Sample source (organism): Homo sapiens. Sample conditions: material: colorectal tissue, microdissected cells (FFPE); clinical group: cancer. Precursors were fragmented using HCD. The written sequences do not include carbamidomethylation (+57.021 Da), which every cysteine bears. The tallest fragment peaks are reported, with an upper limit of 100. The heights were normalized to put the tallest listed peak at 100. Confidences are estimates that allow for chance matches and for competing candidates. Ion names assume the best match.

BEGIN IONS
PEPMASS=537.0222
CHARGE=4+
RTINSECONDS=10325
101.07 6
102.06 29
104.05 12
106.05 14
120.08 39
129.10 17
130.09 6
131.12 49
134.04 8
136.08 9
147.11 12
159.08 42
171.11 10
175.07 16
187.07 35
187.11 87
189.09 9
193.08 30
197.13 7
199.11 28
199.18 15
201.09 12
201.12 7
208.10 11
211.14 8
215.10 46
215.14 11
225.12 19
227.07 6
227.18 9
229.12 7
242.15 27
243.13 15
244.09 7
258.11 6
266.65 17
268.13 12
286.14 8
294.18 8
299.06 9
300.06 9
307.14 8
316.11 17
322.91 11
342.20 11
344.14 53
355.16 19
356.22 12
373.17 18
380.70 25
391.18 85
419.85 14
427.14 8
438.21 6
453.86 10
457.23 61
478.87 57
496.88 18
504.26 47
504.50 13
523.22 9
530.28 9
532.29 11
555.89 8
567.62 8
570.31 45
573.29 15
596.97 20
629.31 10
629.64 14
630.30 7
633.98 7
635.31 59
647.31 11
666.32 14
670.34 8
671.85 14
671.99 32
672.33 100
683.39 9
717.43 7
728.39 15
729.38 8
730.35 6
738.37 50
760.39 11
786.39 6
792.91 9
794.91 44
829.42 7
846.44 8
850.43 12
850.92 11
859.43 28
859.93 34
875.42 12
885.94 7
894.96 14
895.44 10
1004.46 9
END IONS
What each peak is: 134.04 -> y1 +D; 532.29 -> y4 +RNK; 266.65 -> y4^2; 647.31 -> y5 +D; 760.39 -> y6 +L; 380.70 -> y6^2; 875.42 -> y7 +D; 438.21 -> y7^2; 1004.46 -> y8 +E; 738.37 -> y12^2; 794.91 -> y13^2 +I; 530.28 -> y13^3; 859.43 -> y14^2 +E; 573.29 -> y14^3; 894.96 -> y15^2 +A; 596.97 -> y15^3; 635.31 -> y16^3 +D; 242.15 -> b2 +LQ; 670.34 -> b6; 786.39 -> y13-17^2; 850.43 -> y14-18^2; 850.92 -> y14-17^2; 885.94 -> y15-18^2; 225.12 -> b2-17; 316.11 -> internal DAE; 344.14 -> internal DLD; 101.07 -> imm Q; 102.06 -> imm E; 104.05 -> imm M; 859.93 -> y14^2+i
Putative peptide: LQDAEIARLMEDLDRNKD
Conf.: 99%
Calculated monoisotopic mass: 2144.0532 Da
Backbone bonds with an ion: 11 of 17
Source protein: Protein S100-A6 (S100A6, P06703)
Organism: Homo sapiens